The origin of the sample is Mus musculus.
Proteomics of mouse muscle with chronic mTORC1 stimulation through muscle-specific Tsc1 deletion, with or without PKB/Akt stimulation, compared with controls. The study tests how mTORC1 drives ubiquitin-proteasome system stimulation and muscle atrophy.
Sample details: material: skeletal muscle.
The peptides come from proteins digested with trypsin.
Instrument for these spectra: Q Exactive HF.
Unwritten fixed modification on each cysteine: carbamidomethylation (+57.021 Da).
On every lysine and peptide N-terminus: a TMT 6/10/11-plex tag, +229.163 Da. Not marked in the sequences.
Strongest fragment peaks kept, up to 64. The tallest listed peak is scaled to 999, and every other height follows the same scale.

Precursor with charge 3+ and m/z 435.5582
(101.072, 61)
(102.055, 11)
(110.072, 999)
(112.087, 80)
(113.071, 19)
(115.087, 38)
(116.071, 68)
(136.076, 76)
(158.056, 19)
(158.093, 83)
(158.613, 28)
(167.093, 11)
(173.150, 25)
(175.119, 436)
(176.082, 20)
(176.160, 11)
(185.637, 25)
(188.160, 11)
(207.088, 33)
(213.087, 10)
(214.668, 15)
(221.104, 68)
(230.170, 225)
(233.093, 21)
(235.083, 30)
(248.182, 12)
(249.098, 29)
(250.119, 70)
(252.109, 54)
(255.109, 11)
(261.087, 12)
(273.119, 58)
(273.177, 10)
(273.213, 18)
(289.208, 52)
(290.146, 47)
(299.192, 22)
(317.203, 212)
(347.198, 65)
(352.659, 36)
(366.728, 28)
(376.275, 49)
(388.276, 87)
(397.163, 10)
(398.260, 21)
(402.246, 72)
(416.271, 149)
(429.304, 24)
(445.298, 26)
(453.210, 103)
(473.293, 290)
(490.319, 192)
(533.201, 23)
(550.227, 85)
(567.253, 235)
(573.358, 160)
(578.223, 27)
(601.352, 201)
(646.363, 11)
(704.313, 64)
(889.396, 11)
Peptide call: SVGQHNYDR
ID confidence: 99%
Modifications: only the fixed ones | Calculated mass: 1303.6472 Da | Mass error: +4.3 ppm | Intensity explained: 77% | Protein match: Voltage-dependent calcium channel subunit alpha-2/delta-1 (Cacna2d1, O08532) | Residues the ladder does not order: none
Peaks accounted for: 175.119 [y1]; 290.146 [y2]; 453.210 [y3]; 567.253 [y4]; 704.313 [y5]; 352.659 [y5++]; 889.396 [y7]; 317.203 [b1]; 416.271 [b2]; 473.293 [b3]; 601.352 [b4]; 158.093 [y1-NH3]; 273.119 [y2-NH3]; 550.227 [y4-NH3]; 398.260 [b2-H2O]; 289.208 [a1]; 388.276 [a2]; 445.298 [a3]; 573.358 [a4]; 252.109 [int. HN]; 101.072 [Q immonium]; 110.072 [H immonium]; 112.087 [R-NH3 immonium]; 136.076 [Y immonium]; 230.170 [whole tag]